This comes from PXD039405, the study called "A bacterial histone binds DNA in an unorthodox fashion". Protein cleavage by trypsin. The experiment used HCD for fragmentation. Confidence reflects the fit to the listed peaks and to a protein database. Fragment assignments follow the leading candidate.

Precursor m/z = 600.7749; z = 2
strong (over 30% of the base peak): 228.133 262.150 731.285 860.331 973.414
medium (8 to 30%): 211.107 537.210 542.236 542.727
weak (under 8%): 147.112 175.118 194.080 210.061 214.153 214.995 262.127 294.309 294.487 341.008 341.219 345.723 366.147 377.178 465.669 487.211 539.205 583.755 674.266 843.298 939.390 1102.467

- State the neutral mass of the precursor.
  1199.535 Da, found by subtracting 1.00728 from the m/z and multiplying the difference by 2.

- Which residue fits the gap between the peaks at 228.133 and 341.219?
  Observed 113.086, residue mass 113.084, matched to leucine or isoleucine (L/I).

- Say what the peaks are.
  175.118 y1, 262.150 y2, 377.178 y3, 537.210 y4, 674.266 y5, 731.285 y6, 366.147 y6(2+), 860.331 y7, 973.414 y8, 487.211 y8(2+), 228.133 b2, 341.219 b3, 939.390 b8, 843.298 y7-NH3, 542.236 y9-H2O(2+), 542.727 y9-NH3(2+), 211.107 b2-NH3

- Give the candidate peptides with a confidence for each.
  1. VQIEGHC[+57.0215]DSR - 0.99

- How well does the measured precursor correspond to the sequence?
  The mass error is -0.1 ppm, as the calculated m/z is 600.7749.

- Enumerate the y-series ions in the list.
  y1, y2, y3, y4, y5, y6, y7 and y8.

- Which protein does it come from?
  Peptidoglycan-associated lipoprotein (pal, Q6MQ51, Bdellovibrio bacteriovorus), residues 96 to 105.

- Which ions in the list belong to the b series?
  b2, b3 and b8.